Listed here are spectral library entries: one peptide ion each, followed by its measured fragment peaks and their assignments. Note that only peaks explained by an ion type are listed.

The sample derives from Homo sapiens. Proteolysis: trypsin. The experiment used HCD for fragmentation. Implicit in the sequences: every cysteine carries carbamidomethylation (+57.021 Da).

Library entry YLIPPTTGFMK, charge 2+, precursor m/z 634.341
104.053=34 M immonium
120.081=179 F immonium
129.102=126 y1-H2O+
130.086=69 y1-NH3+
136.075=350 Y immonium
147.113=100 y1+
249.159=752 a2+
277.154=766 b2+
391.199=58 y7++
439.725=490 y8++
583.288=64 y5+
601.298=67 internal PPTTGF
684.336=59 y6+
781.390=330 y7+
860.424=68 y8-H2O+
878.442=999 y8+
991.528=88 y9+
P(correct): 0.99

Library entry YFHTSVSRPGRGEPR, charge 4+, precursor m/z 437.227
136.076=999 Y immonium
175.119=241 y1+
239.114=105 internal HT
255.144=93 y2-NH3+
272.172=777 y2+
283.145=303 a2+
285.134=182 internal FH
359.694=248 y13++++
359.944=150 y13++++ isotope
384.710=85 y7++
433.569=297 y12+++
479.257=224 y13+++
497.764=111 y9-NH3++
528.276=75 y14+++
528.613=82 y14+++ isotope
547.303=78 y10-NH3++
590.813=112 y11-NH3++
599.327=110 y11++
641.339=163 y12-NH3++
649.851=140 y12++
P(correct): 0.99